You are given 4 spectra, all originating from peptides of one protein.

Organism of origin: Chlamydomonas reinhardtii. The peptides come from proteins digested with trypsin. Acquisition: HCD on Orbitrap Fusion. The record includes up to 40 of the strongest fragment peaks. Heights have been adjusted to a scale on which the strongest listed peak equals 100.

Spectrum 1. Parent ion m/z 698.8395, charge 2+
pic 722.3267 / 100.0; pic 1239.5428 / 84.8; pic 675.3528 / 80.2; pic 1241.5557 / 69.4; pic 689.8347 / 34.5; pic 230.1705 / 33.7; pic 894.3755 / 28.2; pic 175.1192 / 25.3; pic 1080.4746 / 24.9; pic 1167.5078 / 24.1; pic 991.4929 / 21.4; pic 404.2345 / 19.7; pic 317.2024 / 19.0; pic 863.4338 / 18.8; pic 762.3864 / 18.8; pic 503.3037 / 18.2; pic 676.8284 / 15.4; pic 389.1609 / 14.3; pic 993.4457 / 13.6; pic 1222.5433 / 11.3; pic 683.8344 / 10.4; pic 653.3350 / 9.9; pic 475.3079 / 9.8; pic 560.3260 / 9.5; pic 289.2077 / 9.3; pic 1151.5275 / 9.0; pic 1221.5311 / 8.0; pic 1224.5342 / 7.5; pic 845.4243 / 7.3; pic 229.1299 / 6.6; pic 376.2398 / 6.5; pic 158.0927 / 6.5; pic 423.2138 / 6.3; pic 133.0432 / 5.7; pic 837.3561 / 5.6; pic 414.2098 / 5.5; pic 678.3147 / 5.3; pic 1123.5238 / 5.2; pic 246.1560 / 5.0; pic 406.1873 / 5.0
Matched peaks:
- y1 +R, 175.1192
- y2 +A, 246.1560
- y3 +C[Carbamidomethyl], 406.1873
- y6 +STQ, 722.3267
- y7 +D, 837.3561
- y8 +G, 894.3755
- y9 +V, 993.4457
- y10 +S, 1080.4746
- b1 +[TMT6plex]-S, 317.2024
- b2 +S, 404.2345
- b3 +V, 503.3037
- b4 +G, 560.3260
- b5 +D, 675.3528
- b6 +S, 762.3864
- b7 +T, 863.4338
- b8 +Q, 991.4929
- b9 +C[Carbamidomethyl], 1151.5275
- y1-NH3, 158.0927
- y2-NH3, 229.1299
- y3-NH3, 389.1609
- b7-H2O, 845.4243
- a1, 289.2077
- a2, 376.2398
- a3, 475.3079
- a9, 1123.5238
- parent-H2O 2+, 689.8347
- imm(C(cam)), 133.0432
- whole tag, 230.1705
Suggested sequence: [TMT6plex]-SSVGDSTQC[Carbamidomethyl]AR (99%)

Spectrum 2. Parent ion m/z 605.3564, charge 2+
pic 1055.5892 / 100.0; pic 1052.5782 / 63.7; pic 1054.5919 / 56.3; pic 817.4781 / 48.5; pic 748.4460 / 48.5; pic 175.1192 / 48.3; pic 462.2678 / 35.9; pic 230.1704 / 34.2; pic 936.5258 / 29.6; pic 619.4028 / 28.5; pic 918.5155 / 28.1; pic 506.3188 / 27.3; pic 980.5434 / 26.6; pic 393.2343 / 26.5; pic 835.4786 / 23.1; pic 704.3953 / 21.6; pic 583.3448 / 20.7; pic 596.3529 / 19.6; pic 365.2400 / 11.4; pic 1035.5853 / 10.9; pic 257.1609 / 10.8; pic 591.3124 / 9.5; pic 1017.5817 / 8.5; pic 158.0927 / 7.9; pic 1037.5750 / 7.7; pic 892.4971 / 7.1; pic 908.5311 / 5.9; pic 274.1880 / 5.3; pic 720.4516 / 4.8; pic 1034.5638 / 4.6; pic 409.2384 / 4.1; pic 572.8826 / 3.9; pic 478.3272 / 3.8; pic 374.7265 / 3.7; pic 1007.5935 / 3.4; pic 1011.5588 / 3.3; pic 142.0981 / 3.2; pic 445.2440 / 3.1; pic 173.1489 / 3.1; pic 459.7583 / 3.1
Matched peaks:
- y1 +R, 175.1192
- y2 +V, 274.1880
- y4 +ST, 462.2678
- y5 +E, 591.3124
- y6 +L, 704.3953
- y7 +L, 817.4781
- b1 +[TMT6plex]-Y, 393.2343
- b2 +L, 506.3188
- b3 +L, 619.4028
- b4 +E, 748.4460
- b5 +S, 835.4786
- b6 +T, 936.5258
- b7 +V, 1035.5853
- y1-NH3, 158.0927
- y2-NH3, 257.1609
- y4-NH3, 445.2440
- b6-H2O, 918.5155
- b7-H2O, 1017.5817
- a1, 365.2400
- a2, 478.3272
- a4, 720.4516
- a6, 908.5311
- a7, 1007.5935
- parent-H2O 2+, 596.3529
- whole tag, 230.1704
Suggested sequence: [TMT6plex]-YLLESTVR (99%)

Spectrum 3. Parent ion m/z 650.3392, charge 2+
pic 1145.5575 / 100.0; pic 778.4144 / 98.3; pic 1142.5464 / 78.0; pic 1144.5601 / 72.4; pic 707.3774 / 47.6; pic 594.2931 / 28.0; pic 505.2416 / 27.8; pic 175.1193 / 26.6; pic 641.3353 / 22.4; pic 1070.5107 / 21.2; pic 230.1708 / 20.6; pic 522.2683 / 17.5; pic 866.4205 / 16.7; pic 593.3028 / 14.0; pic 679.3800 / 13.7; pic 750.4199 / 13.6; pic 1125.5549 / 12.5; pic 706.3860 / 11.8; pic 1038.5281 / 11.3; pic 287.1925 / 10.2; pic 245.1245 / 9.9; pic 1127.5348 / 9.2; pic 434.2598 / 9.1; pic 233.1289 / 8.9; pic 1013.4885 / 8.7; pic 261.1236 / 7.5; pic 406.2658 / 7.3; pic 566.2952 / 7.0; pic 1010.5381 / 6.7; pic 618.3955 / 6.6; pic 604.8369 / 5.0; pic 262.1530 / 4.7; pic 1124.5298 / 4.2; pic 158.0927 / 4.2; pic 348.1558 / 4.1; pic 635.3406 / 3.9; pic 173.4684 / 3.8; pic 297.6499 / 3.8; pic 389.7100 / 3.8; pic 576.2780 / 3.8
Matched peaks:
- y1 +R, 175.1193
- y2 +S, 262.1530
- y4 +PY, 522.2683
- y5 +A, 593.3028
- y6 +L, 706.3860
- y7 +C[Carbamidomethyl], 866.4205
- y8 +F, 1013.4885
- b1 +[TMT6plex]-G, 287.1925
- b2 +F, 434.2598
- b3 +C[Carbamidomethyl], 594.2931
- b4 +L, 707.3774
- b5 +A, 778.4144
- b7 +PY, 1038.5281
- b8 +S, 1125.5549
- y1-NH3, 158.0927
- y2-NH3, 245.1245
- y4-NH3, 505.2416
- b3-H2O, 576.2780
- a2, 406.2658
- a3, 566.2952
- a4, 679.3800
- a5, 750.4199
- a7, 1010.5381
- parent-H2O 2+, 641.3353
- internal PY-CO, 233.1289
- internal PY, 261.1236
- internal PYS, 348.1558
- whole tag, 230.1708
Suggested sequence: [TMT6plex]-GFC[Carbamidomethyl]LAPYSR (99%)

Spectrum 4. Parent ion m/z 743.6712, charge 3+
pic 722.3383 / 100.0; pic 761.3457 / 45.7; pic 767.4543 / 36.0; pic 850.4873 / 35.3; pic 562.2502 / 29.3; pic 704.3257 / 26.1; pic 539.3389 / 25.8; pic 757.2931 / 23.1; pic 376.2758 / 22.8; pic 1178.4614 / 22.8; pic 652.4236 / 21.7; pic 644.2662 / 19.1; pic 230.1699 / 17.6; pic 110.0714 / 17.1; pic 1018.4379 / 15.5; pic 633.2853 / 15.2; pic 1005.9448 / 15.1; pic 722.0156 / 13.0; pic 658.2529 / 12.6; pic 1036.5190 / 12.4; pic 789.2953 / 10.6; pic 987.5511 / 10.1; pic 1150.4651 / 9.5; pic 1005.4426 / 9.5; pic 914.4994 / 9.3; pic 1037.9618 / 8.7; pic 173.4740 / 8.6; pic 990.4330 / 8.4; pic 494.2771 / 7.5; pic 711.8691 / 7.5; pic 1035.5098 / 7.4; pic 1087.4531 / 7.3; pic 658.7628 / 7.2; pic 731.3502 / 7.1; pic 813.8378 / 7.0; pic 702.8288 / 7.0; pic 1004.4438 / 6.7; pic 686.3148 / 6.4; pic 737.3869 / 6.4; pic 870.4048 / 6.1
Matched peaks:
- y1 +K[TMT6plex], 376.2758
- y2 +Y, 539.3389
- y3 +L, 652.4236
- y4 +D, 767.4543
- y8 2+, 686.3148
- b3 +[TMT6plex]-GC[Carbamidomethyl]D, 562.2502
- b4 +A, 633.2853
- b5 +A, 704.3257
- b6 +G, 761.3457
- b8 +PC[Carbamidomethyl], 1018.4379
- b9 +C[Carbamidomethyl], 1178.4614
- b12 2+ +HM[Oxidation]D, 789.2953
- y5-CH4SO, 850.4873
- y6-CH4SO, 987.5511
- a8, 990.4330
- a9, 1150.4651
- parent-CH4SO 3+, 722.3383
- imm(H), 110.0714
- whole tag, 230.1699
Suggested sequence: [TMT6plex]-GC[Carbamidomethyl]DAAGPC[Carbamidomethyl]C[Carbamidomethyl]HM[Oxidation]DLYK[TMT6plex] (99%)

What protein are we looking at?
Pherophorin domain-containing protein (CHLRE_01g047265v5, A0A2K3E7T6).

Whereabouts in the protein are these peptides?
SSVGDSTQCAR (282-292), GFCLAPYSR (438-446), YLLESTVR (496-503), GCDAAGPCCHMDLYK (1126-1140).

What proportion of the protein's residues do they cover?
Coverage by residue: 43 of 1294 (3%).